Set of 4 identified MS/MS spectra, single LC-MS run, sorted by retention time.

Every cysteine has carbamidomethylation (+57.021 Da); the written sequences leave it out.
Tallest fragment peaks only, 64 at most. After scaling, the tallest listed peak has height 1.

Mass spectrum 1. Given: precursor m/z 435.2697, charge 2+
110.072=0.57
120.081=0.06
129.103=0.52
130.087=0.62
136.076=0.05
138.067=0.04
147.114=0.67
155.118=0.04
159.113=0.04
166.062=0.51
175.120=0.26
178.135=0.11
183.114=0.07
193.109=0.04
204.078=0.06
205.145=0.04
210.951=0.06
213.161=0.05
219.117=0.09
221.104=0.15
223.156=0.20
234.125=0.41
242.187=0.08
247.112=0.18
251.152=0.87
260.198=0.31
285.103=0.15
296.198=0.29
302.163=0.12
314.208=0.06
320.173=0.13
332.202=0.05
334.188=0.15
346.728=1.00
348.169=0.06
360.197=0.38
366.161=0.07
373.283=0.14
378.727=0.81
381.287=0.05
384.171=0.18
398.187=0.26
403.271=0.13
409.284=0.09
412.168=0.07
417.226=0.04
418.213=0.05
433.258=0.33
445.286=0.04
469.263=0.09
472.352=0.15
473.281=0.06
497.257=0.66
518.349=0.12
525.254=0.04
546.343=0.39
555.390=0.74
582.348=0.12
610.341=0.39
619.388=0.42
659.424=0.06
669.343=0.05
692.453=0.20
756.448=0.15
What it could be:
* IHM[+15.9949]VLIK - very high
Elemental formula: C40H72N10O9S
Matched peaks:
110.072=0.57 [imm(H)]
120.081=0.06 [n/a]
129.103=0.52 [y_1-H2O]
130.087=0.62 [y_1-NH3]
136.076=0.05 [n/a]
138.067=0.04 [n/a]
147.114=0.67 [y_1]
155.118=0.04 [n/a]
159.113=0.04 [n/a]
166.062=0.51 [n/a]
175.120=0.26 [n/a]
178.135=0.11 [n/a]
183.114=0.07 [n/a]
193.109=0.04 [n/a]
204.078=0.06 [n/a]
205.145=0.04 [n/a]
210.951=0.06 [n/a]
213.161=0.05 [int(VL)]
219.117=0.09 [int(M[+15.9949]V-CO)]
221.104=0.15 [n/a]
223.156=0.20 [a_2]
234.125=0.41 [n/a]
242.187=0.08 [y_2-H2O]
247.112=0.18 [int(M[+15.9949]V)]
251.152=0.87 [b_2]
260.198=0.31 [y_2]
285.103=0.15 [int(HM[+15.9949])]
296.198=0.29 [n/a]
302.163=0.12 [n/a]
314.208=0.06 [n/a]
320.173=0.13 [n/a]
332.202=0.05 [n/a]
334.188=0.15 [b_3-CH4SO]
346.728=1.00 [y_6-CH4SO++]
348.169=0.06 [n/a]
360.197=0.38 [int(M[+15.9949]VL)]
366.161=0.07 [n/a]
373.283=0.14 [y_3]
378.727=0.81 [y_6++]
381.287=0.05 [n/a]
384.171=0.18 [int(HM[+15.9949]V)]
398.187=0.26 [b_3]
403.271=0.13 [parent-CH4SO++]
409.284=0.09 [n/a]
412.168=0.07 [n/a]
417.226=0.04 [n/a]
418.213=0.05 [n/a]
433.258=0.33 [b_4-CH4SO]
445.286=0.04 [n/a]
469.263=0.09 [a_4]
472.352=0.15 [y_4]
473.281=0.06 [int(M[+15.9949]VLI)]
497.257=0.66 [b_4]
518.349=0.12 [n/a]
525.254=0.04 [n/a]
546.343=0.39 [b_5-CH4SO]
555.390=0.74 [y_5-CH4SO]
582.348=0.12 [a_5]
610.341=0.39 [b_5]
619.388=0.42 [y_5]
659.424=0.06 [b_6-CH4SO]
669.343=0.05 [n/a]
692.453=0.20 [y_6-CH4SO]
756.448=0.15 [y_6]

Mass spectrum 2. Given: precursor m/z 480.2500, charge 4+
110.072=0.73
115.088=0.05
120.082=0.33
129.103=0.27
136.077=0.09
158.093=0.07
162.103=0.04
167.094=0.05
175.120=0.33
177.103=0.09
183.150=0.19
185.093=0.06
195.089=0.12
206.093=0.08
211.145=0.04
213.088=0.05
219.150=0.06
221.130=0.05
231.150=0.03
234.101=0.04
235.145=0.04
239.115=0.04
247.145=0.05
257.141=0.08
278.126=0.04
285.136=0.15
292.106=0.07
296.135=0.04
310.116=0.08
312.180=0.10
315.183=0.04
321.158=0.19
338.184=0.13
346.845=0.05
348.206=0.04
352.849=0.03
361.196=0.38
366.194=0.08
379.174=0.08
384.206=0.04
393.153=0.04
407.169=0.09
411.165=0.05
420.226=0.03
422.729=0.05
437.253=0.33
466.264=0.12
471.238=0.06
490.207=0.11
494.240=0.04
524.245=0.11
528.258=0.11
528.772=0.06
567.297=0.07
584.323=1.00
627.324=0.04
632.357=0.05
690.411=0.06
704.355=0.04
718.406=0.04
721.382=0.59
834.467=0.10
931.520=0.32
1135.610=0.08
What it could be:
* PDGHTFKGFPIHFVYR - very high
Elemental formula: C93H128N24O21
Matched peaks:
110.072=0.73 [imm(H)]
115.088=0.05 [n/a]
120.082=0.33 [imm(F)]
129.103=0.27 [n/a]
136.077=0.09 [imm(Y)]
158.093=0.07 [y_1-NH3]
162.103=0.04 [n/a]
167.094=0.05 [int(GH-CO)]
175.120=0.33 [y_1]
177.103=0.09 [n/a]
183.150=0.19 [int(PI-CO)]
185.093=0.06 [a_2]
195.089=0.12 [int(GH)]
206.093=0.08 [n/a]
211.145=0.04 [int(PI)]
213.088=0.05 [b_2]
219.150=0.06 [int(FV-CO)]
221.130=0.05 [n/a]
231.150=0.03 [n/a]
234.101=0.04 [n/a]
235.145=0.04 [n/a]
239.115=0.04 [int(HT)]
247.145=0.05 [int(FV)]
257.141=0.08 [int(HF-CO)]
278.126=0.04 [int(GHT-H2O)]
285.136=0.15 [int(HF)]
292.106=0.07 [n/a]
296.135=0.04 [int(GHT)]
310.116=0.08 [int(DGH)]
312.180=0.10 [n/a]
315.183=0.04 [n/a]
321.158=0.19 [y_2-NH3]
338.184=0.13 [y_2]
346.845=0.05 [n/a]
348.206=0.04 [int(PIH)]
352.849=0.03 [n/a]
361.196=0.38 [y_5++]
366.194=0.08 [n/a]
379.174=0.08 [a_4]
384.206=0.04 [int(HFV)]
393.153=0.04 [n/a]
407.169=0.09 [b_4]
411.165=0.05 [int(DGHT)]
420.226=0.03 [y_3-NH3]
422.729=0.05 [n/a]
437.253=0.33 [y_3]
466.264=0.12 [y_7++]
471.238=0.06 [n/a]
490.207=0.11 [b_5-H2O]
494.240=0.04 [b_9++]
524.245=0.11 [n/a]
528.258=0.11 [n/a]
528.772=0.06 [n/a]
567.297=0.07 [y_4-NH3]
584.323=1.00 [y_4]
627.324=0.04 [n/a]
632.357=0.05 [y_10++]
690.411=0.06 [n/a]
704.355=0.04 [y_5-NH3]
718.406=0.04 [n/a]
721.382=0.59 [y_5]
834.467=0.10 [y_6]
931.520=0.32 [y_7]
1135.610=0.08 [y_9]

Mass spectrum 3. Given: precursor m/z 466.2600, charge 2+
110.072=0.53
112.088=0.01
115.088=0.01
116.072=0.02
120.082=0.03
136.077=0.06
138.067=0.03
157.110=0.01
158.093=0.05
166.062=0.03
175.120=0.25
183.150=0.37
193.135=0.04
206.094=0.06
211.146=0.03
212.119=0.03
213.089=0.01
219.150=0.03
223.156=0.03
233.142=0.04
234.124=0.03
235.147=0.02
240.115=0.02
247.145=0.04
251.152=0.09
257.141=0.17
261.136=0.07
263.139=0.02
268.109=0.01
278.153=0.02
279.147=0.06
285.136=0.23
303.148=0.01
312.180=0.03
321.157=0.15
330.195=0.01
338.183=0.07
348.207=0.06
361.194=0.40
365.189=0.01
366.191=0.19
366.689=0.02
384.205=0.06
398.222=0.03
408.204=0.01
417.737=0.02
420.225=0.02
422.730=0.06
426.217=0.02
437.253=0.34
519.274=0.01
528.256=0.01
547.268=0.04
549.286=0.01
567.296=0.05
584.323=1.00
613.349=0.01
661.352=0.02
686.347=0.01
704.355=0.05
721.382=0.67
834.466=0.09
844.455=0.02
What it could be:
* PIHFVYR - high
Elemental formula: C46H66N12O9
Matched peaks:
110.072=0.53 [imm(H)]
112.088=0.01 [imm(R-NH3)]
115.088=0.01 [n/a]
116.072=0.02 [n/a]
120.082=0.03 [imm(F)]
136.077=0.06 [imm(Y)]
138.067=0.03 [n/a]
157.110=0.01 [y_1-H2O]
158.093=0.05 [y_1-NH3]
166.062=0.03 [n/a]
175.120=0.25 [y_1]
183.150=0.37 [a_2]
193.135=0.04 [b_2-H2O]
206.094=0.06 [n/a]
211.146=0.03 [b_2]
212.119=0.03 [n/a]
213.089=0.01 [n/a]
219.150=0.03 [int(FV-CO)]
223.156=0.03 [int(IH-CO)]
233.142=0.04 [n/a]
234.124=0.03 [n/a]
235.147=0.02 [int(VY-CO)]
240.115=0.02 [n/a]
247.145=0.04 [int(FV)]
251.152=0.09 [int(IH)]
257.141=0.17 [int(HF-CO)]
261.136=0.07 [n/a]
263.139=0.02 [int(VY)]
268.109=0.01 [n/a]
278.153=0.02 [n/a]
279.147=0.06 [n/a]
285.136=0.23 [int(HF)]
303.148=0.01 [n/a]
312.180=0.03 [n/a]
321.157=0.15 [y_2-NH3]
330.195=0.01 [b_3-H2O]
338.183=0.07 [y_2]
348.207=0.06 [b_3]
361.194=0.40 [y_5++]
365.189=0.01 [n/a]
366.191=0.19 [n/a]
366.689=0.02 [n/a]
384.205=0.06 [int(HFV)]
398.222=0.03 [int(IHF)]
408.204=0.01 [n/a]
417.737=0.02 [y_6++]
420.225=0.02 [y_3-NH3]
422.730=0.06 [n/a]
426.217=0.02 [n/a]
437.253=0.34 [y_3]
519.274=0.01 [n/a]
528.256=0.01 [n/a]
547.268=0.04 [int(HFVY)]
549.286=0.01 [n/a]
567.296=0.05 [y_4-NH3]
584.323=1.00 [y_4]
613.349=0.01 [n/a]
661.352=0.02 [n/a]
686.347=0.01 [n/a]
704.355=0.05 [y_5-NH3]
721.382=0.67 [y_5]
834.466=0.09 [y_6]
844.455=0.02 [n/a]

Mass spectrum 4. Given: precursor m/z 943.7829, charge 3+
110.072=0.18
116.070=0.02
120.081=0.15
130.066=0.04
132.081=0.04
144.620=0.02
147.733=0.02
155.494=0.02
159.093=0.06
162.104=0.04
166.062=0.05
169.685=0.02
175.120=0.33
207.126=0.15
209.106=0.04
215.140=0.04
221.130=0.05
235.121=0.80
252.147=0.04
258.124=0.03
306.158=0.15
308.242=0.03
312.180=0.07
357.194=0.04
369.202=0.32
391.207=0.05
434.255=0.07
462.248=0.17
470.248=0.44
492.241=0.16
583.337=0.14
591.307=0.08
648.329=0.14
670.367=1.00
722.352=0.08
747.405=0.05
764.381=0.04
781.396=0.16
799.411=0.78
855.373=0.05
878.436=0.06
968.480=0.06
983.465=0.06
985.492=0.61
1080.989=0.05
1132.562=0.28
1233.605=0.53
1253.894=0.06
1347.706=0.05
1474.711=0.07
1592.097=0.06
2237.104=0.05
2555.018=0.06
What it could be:
* VPHAWVMTCGTDGAITFWESLTGHR - high
Elemental formula: C126H185N35O36S2
Matched peaks:
110.072=0.18 [imm(H)]
116.070=0.02 [n/a]
120.081=0.15 [imm(F)]
130.066=0.04 [n/a]
132.081=0.04 [n/a]
144.620=0.02 [n/a]
147.733=0.02 [n/a]
155.494=0.02 [n/a]
159.093=0.06 [imm(W)]
162.104=0.04 [n/a]
166.062=0.05 [n/a]
169.685=0.02 [n/a]
175.120=0.33 [y_1]
207.126=0.15 [int(PH-CO)]
209.106=0.04 [int(HA)]
215.140=0.04 [int(IT)]
221.130=0.05 [n/a]
235.121=0.80 [int(PH)]
252.147=0.04 [n/a]
258.124=0.03 [int(AW)]
306.158=0.15 [int(PHA)]
308.242=0.03 [n/a]
312.180=0.07 [y_2]
357.194=0.04 [int(AWV)]
369.202=0.32 [y_3]
391.207=0.05 [y_7-H2O++]
434.255=0.07 [n/a]
462.248=0.17 [n/a]
470.248=0.44 [y_4]
492.241=0.16 [int(PHAW)]
583.337=0.14 [y_5]
591.307=0.08 [b_5]
648.329=0.14 [n/a]
670.367=1.00 [y_6]
722.352=0.08 [int(PHAWVM)]
747.405=0.05 [n/a]
764.381=0.04 [n/a]
781.396=0.16 [y_7-H2O]
799.411=0.78 [y_7]
855.373=0.05 [n/a]
878.436=0.06 [n/a]
968.480=0.06 [n/a]
983.465=0.06 [n/a]
985.492=0.61 [y_8]
1080.989=0.05 [n/a]
1132.562=0.28 [y_9]
1233.605=0.53 [y_10]
1253.894=0.06 [n/a]
1347.706=0.05 [n/a]
1474.711=0.07 [n/a]
1592.097=0.06 [n/a]
2237.104=0.05 [n/a]
2555.018=0.06 [n/a]

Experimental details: Organism(s): Homo sapiens. Fragmentation mode: HCD.